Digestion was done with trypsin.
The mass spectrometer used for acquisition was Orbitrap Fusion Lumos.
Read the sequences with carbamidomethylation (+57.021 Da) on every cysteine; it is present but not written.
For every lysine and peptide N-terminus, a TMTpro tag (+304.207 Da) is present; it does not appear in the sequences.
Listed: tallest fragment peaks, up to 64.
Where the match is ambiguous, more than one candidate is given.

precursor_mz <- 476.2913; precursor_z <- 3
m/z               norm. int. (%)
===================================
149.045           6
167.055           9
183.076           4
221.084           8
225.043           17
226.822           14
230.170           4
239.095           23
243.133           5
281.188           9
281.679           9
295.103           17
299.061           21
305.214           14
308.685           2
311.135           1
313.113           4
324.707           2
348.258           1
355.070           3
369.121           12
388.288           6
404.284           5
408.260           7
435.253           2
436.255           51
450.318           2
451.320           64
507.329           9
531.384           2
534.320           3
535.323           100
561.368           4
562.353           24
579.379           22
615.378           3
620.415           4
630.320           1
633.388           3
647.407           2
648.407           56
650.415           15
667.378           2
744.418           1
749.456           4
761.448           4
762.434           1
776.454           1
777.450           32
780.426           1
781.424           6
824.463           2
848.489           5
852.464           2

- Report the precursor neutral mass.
  The expression (m/z − 1.00728) × 3 evaluates to 1425.852 Da.

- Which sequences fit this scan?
  MVLEAQK
How sure: near certain, 99%
Alternative assignments: -

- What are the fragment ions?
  [(451.320, "y1"), (579.379, "y2"), (650.415, "y3"), (436.255, "b1"), (535.323, "b2"), (648.407, "b3"), (777.450, "b4"), (848.489, "b5"), (561.368, "y2-H2O"), (562.353, "y2-NH3"), (281.679, "y2-NH3²⁺"), (633.388, "y3-NH3"), (761.448, "y4-H2O"), (762.434, "y4-NH3"), (408.260, "a1"), (507.329, "a2"), (620.415, "a3"), (749.456, "a4"), (243.133, "int. LE"), (305.214, "cleaved tag")]

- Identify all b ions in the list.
  b1, b2, b3, b4 and b5.

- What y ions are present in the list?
  y1, y2 and y3.

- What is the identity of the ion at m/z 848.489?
  At m/z 848.489: b5, corresponding to the first 5 residues (MVLEA), charge 1+.

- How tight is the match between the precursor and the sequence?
  Calculated m/z: 476.2910; error: +0.7 ppm.